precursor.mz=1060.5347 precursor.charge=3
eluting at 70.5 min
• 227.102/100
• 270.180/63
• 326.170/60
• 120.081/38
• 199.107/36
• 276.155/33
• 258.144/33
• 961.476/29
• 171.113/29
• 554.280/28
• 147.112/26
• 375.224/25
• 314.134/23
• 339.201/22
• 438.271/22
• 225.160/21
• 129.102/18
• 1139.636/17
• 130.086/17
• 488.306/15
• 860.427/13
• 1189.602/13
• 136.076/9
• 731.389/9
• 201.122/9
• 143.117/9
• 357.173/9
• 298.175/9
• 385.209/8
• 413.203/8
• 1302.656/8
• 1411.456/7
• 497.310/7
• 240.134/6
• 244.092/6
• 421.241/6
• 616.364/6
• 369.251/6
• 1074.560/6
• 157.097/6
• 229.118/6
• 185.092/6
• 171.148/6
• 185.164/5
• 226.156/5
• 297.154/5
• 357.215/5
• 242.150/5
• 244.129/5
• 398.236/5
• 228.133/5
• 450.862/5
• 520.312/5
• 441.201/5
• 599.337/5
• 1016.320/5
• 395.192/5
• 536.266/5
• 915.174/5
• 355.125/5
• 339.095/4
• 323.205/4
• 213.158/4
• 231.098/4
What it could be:
* GLVVQSVYDNGSVFSPEVLDLTEDQLVEK (very high)
Precursor mass error: -3.1 ppm
Matched intensity: 80%
Bonds covered: 15 of 28
Measured neutral mass: 3178.582 Da
Cleavage: one end was not made by the enzyme
Order taken from the database: G1-L2, S6-V18
Peak assignments: 120.081: F immonium; 129.102: y1-18; 130.086: y1-17; 136.076: Y immonium; 143.117: a2; 147.112: y1; 157.097: int(SP-28); 171.113: b2; 185.092: int(SP); 185.164: int(LV-28); 199.107: int(PE-28); 201.122: int(EV-28); 213.158: int(LV); 227.102: int(PE); 228.133: int(VQ); 229.118: int(EV); 231.098: int(TE); 242.150: int(QL); 244.092: int(DQ); 244.129: int(GSV); 258.144: y2-18; 270.180: b3; 276.155: y2; 314.134: int(SPE); 326.170: int(PEV); 357.173: int(DQL); 357.215: y3-18; 369.251: b4; 375.224: y3; 413.203: int(SPEV); 488.306: y4; 497.310: b5; 554.280: int(PEVLD); 599.337: y5-17; 616.364: y5; 731.389: y6; 860.427: y7; 961.476: y8; 1074.560: y9; 1189.602: y10; 1302.656: y11

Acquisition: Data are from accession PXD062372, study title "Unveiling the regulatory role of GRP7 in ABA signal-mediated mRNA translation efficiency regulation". Source species: Arabidopsis thaliana. Sample conditions: material: seedlings, 3 days old; strain: Col-0; genotype: pACTIN2::FLAG-eL18y transgenic; extract: anti-FLAG immunoprecipitate; method: in-gel digest, nanoLC-MS/MS Q Exactive. Proteins were cut into peptides with trypsin. Fragment ions were generated by HCD.